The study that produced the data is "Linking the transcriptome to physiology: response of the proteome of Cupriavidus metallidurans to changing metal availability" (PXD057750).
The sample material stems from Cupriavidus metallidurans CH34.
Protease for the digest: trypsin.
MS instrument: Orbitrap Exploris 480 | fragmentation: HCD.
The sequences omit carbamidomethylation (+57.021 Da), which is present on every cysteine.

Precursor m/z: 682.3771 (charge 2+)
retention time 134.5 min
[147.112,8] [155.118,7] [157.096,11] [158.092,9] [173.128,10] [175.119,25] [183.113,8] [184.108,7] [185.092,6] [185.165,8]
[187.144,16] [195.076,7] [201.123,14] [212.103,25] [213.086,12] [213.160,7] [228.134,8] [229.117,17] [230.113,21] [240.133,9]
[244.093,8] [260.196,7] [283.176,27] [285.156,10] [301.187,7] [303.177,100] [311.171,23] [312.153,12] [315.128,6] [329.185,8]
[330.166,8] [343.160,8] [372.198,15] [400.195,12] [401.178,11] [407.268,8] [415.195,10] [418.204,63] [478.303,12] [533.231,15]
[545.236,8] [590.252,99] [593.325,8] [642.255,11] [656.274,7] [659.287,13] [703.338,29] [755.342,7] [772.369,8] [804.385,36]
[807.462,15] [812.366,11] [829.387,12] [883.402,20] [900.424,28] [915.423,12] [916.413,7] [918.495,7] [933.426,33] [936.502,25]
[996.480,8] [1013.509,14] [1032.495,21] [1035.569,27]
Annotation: y1 +K (147.11); y2 +L (260.20); y3 +F (407.27); y4 +A (478.30); y5 +D (593.33); y7 +TI (807.46); y8 +E (936.50); y9 +V (1035.57); b3 +AGT (230.11); b4 +V (329.19); y8-H2O (918.50); b3-H2O (212.10); b4-H2O (311.17); a4 (301.19)
Putative peptide: AGTVVETIDAFLK
Estimated confidence: very strong, 99%
Could also be: none close
Formula: C62H102N14O20
Error: +0.1 ppm
Protein: Serine protease (Rmet_0847, Q1LQ43)
Protein's organism: Cupriavidus metallidurans